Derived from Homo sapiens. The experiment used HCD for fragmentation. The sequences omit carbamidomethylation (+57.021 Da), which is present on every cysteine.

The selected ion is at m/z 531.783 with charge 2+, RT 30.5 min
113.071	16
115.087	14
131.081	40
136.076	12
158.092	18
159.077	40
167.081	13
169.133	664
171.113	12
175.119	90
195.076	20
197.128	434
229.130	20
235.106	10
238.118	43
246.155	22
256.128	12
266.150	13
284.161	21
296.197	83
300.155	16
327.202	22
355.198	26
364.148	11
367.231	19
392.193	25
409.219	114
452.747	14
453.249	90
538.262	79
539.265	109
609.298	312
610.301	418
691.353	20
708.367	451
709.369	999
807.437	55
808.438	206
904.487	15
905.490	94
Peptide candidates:
#1 ASPVVAEYAR (99%)
Modifications: none
Monoisotopic mass: 1061.5506 Da
Intensity explained: 34%
From protein: Lck-interacting transmembrane adapter 1 (LIME1, Q9H400)
Protein's organism: Homo sapiens
Measured neutral mass: 1061.551 Da
Stretches of unproven order: A1-S2
What each peak is: 175.12 is y1 | 246.16 is y2 | 409.22 is y3 | 538.26 is y4 | 609.30 is y5 | 708.37 is y6 | 807.44 is y7 | 904.49 is y8 | 452.75 is y8 2+ | 159.08 is b2 | 256.13 is b3 | 355.20 is b4 | 158.09 is y1-NH3 | 229.13 is y2-NH3 | 392.19 is y3-NH3 | 238.12 is b3-H2O | 131.08 is a2 | 327.20 is a4 | 266.15 is internal SPV-H2O | 284.16 is internal SPV | 296.20 is internal PVV | 300.16 is internal VAE | 364.15 is internal AEY | 367.23 is internal PVVA | 136.08 is immonium Y